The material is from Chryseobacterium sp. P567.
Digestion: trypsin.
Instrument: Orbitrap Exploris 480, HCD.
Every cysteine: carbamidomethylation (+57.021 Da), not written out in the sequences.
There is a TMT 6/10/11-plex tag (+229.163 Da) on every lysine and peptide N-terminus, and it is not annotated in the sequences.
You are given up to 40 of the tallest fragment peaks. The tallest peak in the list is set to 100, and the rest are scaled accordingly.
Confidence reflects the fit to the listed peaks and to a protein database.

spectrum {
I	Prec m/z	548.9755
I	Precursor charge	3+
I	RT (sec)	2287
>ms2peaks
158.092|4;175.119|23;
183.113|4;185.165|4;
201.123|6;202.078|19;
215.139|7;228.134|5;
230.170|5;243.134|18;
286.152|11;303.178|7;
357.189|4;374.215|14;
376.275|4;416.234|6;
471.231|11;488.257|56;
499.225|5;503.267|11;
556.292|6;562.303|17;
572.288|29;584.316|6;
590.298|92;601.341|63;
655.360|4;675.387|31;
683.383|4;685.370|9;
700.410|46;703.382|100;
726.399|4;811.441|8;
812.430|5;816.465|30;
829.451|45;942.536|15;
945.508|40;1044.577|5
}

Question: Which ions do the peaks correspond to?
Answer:
158.092 → y(1)-NH3
175.119 → y(1)
183.113 → internal SI-H2O
201.123 → internal SI
215.139 → internal LE-CO
228.134 → internal LN
230.170 → tag ion
243.134 → internal LE
286.152 → y(2)-NH3
303.178 → y(2)
357.189 → y(3)-NH3
374.215 → y(3)
416.234 → b(2)
471.231 → y(4)-NH3
488.257 → y(4)
503.267 → b(3)
562.303 → a(4)
572.288 → b(4)-H2O
584.316 → y(5)-NH3
590.298 → b(4)
601.341 → y(5)
675.387 → a(5)
683.383 → y(6)-NH3
685.370 → b(5)-H2O
700.410 → y(6)
703.382 → b(5)
811.441 → y(7)-H2O
812.430 → y(7)-NH3
816.465 → b(6)
829.451 → y(7)
942.536 → y(8)
945.508 → b(7)
1044.577 → b(8)

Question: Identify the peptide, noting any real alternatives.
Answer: GESSILEVLNAQR (prob. 99%)